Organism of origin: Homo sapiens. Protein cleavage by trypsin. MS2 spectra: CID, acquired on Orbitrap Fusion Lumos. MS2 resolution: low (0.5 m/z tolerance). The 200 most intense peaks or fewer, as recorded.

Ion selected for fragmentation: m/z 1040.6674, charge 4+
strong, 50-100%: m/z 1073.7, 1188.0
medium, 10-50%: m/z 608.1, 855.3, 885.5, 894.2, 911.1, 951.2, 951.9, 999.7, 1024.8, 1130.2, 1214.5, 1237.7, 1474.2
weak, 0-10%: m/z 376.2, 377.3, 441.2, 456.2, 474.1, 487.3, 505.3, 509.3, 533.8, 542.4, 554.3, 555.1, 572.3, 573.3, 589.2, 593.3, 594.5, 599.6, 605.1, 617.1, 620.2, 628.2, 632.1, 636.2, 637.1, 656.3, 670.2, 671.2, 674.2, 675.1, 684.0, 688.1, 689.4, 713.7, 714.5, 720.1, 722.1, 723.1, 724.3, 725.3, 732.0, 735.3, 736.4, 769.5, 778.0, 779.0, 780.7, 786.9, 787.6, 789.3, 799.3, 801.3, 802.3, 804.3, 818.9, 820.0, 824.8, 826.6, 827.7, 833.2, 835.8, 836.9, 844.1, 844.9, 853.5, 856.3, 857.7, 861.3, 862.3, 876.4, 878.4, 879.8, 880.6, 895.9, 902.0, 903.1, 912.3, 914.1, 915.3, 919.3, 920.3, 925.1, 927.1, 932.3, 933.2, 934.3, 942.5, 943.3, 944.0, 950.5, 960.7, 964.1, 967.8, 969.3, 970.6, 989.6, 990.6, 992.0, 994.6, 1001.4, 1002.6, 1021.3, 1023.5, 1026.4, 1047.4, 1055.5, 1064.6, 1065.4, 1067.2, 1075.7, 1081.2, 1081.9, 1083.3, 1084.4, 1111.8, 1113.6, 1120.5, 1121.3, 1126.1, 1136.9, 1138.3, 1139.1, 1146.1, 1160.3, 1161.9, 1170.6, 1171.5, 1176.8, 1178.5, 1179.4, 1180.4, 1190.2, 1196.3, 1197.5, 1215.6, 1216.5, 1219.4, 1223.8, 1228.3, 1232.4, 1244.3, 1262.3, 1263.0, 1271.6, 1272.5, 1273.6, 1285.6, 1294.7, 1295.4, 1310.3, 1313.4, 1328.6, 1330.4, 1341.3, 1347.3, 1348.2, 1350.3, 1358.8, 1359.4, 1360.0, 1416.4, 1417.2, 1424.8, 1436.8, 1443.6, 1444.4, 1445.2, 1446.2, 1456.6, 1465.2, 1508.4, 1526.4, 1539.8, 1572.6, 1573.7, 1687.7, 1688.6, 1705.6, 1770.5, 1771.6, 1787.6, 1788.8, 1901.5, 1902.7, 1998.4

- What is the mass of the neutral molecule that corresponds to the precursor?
  The value is 4158.640 Da, the product of (m/z − 1.00728) and 4.

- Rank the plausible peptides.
  (+229.16)-FSEMMNNMGGDEDVDLPEVDGADDDSQDS(+79.97)DDEK(+229.16)
Posterior probability: 90%
Other candidates: (+229.16)-FSEMMNNMGGDEDVDLPEVDGADDDS(+79.97)QDSDDEK(+229.16), 10%
Same sequence; the site is what is uncertain.

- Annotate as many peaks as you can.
  m/z 376.2: y1
m/z 505.3: y2
m/z 593.3: b3
m/z 620.2: y3
m/z 724.3: b4
m/z 725.3: b4 isotope
m/z 855.3: b5
m/z 856.3: b5 isotope
m/z 911.1: y14^2+ or y15-H3PO4^2+
m/z 919.3: y6-H3PO4
m/z 920.3: y6-H3PO4 isotope
m/z 960.7: y15^2+
m/z 969.3: b6
m/z 1024.8: y16^2+
m/z 1064.6: y17-H2O^2+
m/z 1073.7: y17^2+
m/z 1083.3: b7
m/z 1084.4: b7 isotope
m/z 1130.2: y18^2+
m/z 1197.5: b8-NH3
m/z 1214.5: b8
m/z 1215.6: b8 isotope
m/z 1271.6: b9
m/z 1272.5: b9 isotope
m/z 1294.7: y21^2+
m/z 1328.6: b10
m/z 1416.4: y23^2+
m/z 1444.4: y10-H2O

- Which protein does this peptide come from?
  Prostaglandin E synthase 3 (PTGES3, Q15185), residues 123 to 155.

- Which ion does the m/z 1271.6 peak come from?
  m/z 1271.6 is assigned as b9, that is, the first 9 residues (FSEMMNNMG), charge 1+.

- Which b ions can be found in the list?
  b3, b4, b5, b6, b7, b8, b9 and b10.